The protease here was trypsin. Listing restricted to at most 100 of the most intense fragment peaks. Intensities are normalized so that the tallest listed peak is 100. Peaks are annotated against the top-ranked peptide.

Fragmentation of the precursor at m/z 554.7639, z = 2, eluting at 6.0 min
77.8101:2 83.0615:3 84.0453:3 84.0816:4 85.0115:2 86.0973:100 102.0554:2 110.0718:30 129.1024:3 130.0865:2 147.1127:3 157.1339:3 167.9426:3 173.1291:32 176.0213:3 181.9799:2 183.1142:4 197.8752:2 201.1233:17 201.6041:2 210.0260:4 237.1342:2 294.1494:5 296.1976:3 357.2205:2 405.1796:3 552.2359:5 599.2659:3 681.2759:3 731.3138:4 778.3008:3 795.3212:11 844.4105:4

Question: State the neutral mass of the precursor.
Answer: From (m/z − 1.00728) × 2 we get 1107.513 Da.

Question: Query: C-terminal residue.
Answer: Lysine, written K.

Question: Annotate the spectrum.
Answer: 147.1127 y1+, 294.1494 y2+, 552.2359 y4+, 681.2759 y5+, 795.3212 y6+, 201.1233 b2+, 129.1024 y1-H2O+, 130.0865 y1-NH3+, 405.1796 y3-H2O+, 778.3008 y6-NH3+, 844.4105 y7-CH4SO+, 183.1142 b2-H2O+, 296.1976 b3-H2O+, 173.1291 a2+, 84.0453 Imm-E-H2O, 84.0816 Imm-K-NH3, 86.0973 Imm-L/I, 102.0554 Imm-E

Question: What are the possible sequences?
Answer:
1) ISLNEEEM[+15.9949]K (confident, 99%)

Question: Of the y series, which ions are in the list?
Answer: y1, y2, y4, y5 and y6.

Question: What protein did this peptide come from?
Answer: Peptidylprolyl isomerase (F7209_06385, A0ABD6HJS8, Helicobacter pylori), residues 203 to 211 (not unique: other genes encoding it, 34).

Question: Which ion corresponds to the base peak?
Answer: m/z 86.0973 is assigned as Imm-L/I, that is, the immonium ion of leucine or isoleucine.